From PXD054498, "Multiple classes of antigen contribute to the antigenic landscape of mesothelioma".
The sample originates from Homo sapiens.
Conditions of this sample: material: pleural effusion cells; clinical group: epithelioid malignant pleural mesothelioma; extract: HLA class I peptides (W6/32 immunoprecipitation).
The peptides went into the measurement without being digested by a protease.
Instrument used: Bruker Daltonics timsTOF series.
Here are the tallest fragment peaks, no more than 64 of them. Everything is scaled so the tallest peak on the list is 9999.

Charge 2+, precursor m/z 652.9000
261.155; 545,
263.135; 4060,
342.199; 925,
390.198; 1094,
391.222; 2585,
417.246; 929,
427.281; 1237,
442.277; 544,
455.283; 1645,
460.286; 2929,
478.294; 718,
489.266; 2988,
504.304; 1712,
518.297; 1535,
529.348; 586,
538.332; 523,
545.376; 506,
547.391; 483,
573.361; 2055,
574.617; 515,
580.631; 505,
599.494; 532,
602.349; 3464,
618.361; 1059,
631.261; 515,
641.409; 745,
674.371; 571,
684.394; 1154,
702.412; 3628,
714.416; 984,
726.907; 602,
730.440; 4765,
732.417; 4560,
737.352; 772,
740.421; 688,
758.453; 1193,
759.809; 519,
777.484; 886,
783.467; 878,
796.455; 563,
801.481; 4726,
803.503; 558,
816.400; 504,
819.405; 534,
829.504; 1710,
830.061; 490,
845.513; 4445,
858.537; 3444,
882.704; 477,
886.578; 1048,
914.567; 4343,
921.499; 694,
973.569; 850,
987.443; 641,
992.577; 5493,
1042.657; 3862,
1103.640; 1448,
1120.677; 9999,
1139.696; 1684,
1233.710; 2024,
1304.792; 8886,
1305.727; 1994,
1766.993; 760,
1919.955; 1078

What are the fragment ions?
int FL 261.155
y2 263.135
int LEV 342.199
int FLE 390.198
y3 391.222
b4-18 442.277
int LEVI 455.283
b4 460.286
int FLEV 489.266
y4 504.304
int KFLE 518.297
a5 545.376
b5 573.361
b6-18 684.394
b6 702.412
y6-18 714.416
y6 732.417
b7-18 783.467
b7 801.481
y7 845.513
a8 886.578
b8 914.567
y8 992.577
b9 1042.657
y9-17 1103.640
y9 1120.677
b10 1139.696
y10 1233.710
p 1304.792

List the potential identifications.
1) AIKFLEVIKPF - 0.99

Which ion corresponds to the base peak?
The peak at m/z 1120.677 comes from y9, that is, the last 9 residues (KFLEVIKPF), charge 1+.

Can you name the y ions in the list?
y2, y3, y4, y6, y7, y8, y9 and y10.

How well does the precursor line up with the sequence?
We calculate m/z 652.9025, so the error is -3.8 ppm.